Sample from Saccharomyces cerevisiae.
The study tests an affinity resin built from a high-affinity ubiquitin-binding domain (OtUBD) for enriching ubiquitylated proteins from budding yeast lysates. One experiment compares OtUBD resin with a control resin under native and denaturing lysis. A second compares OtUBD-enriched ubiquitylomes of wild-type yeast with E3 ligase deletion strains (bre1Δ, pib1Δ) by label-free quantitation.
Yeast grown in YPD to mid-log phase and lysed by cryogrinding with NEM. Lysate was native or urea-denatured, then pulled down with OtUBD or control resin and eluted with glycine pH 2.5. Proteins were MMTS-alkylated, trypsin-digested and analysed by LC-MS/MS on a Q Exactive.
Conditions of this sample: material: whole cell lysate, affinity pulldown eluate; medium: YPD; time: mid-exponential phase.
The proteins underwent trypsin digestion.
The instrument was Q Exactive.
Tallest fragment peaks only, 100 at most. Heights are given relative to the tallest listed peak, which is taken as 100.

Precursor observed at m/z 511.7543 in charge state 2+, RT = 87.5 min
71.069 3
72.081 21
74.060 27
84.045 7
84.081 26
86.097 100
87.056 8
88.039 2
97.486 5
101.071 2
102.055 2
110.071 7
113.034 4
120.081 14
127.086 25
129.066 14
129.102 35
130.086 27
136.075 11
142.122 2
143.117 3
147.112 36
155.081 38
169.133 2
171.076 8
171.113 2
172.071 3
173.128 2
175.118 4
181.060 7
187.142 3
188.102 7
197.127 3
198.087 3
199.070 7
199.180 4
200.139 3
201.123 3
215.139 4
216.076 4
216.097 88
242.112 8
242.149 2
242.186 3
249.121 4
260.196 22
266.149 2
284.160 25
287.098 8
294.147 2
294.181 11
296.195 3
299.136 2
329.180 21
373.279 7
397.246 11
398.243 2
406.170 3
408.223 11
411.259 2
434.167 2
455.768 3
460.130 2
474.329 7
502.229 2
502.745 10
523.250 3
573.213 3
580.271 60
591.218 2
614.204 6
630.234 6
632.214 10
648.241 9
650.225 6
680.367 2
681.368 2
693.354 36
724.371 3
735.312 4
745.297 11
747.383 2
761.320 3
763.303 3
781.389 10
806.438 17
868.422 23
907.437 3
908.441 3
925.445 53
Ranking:
1. PGSGC(mmts)TTLLK | 99%
Modified residues: methylthio (MMTS) blocking on C5 | Formula: C42H75N11O14S2 | Share of listed intensity explained: 48% | Bond coverage: 8 of 9 | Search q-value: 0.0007
Annotated peaks:
T immonium	74.060
K-NH3 immonium	84.081
L/I immonium	86.097
a2	127.086
y1-H2O	129.102
y1-NH3	130.086
y1	147.112
b2	155.081
b3	242.112
y2-H2O	242.186
y2	260.196
b4	299.136
y3	373.279
y4	474.329
precursor-H2O++	502.745
b7-H2O	632.214
b7	650.225
y6	724.371
a8	735.312
b8-H2O	745.297
b8	763.303
y7	781.389
y8	868.422
y9-H2O	907.437
y9-H2O iso1	908.441
y9	925.445